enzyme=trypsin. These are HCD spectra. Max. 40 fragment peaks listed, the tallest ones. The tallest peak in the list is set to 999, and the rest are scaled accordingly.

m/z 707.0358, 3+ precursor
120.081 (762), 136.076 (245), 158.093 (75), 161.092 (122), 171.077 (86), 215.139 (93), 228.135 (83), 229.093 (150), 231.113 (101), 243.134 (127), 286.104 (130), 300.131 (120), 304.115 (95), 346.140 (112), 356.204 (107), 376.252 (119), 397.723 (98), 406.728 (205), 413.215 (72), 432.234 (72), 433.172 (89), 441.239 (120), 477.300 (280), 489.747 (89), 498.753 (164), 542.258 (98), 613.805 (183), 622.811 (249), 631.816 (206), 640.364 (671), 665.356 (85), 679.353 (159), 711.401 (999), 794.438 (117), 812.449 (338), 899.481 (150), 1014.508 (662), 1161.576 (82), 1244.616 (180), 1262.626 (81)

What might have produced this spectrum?
(tmtpro)-ATYATSDFTLLELNNAA
Confidence: 99%

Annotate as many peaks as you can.
y(2) 161.092
b(1) 376.252
b(2) 477.300
b(3) 640.364
b(4) 711.401
b(5) 812.449
b(6) 899.481
b(7) 1014.508
b(8) 1161.576
b(9) 1262.626
b(5)-H2O 794.438
b(9)-H2O 1244.616
internal-TL 215.139
internal-LN 228.135
internal-NN 229.093
internal-LE 243.134
internal-TSD-H2O 286.104
internal-NNA 300.131
internal-TSD 304.115
internal-LNNA 413.215
imm. F 120.081
imm. Y 136.076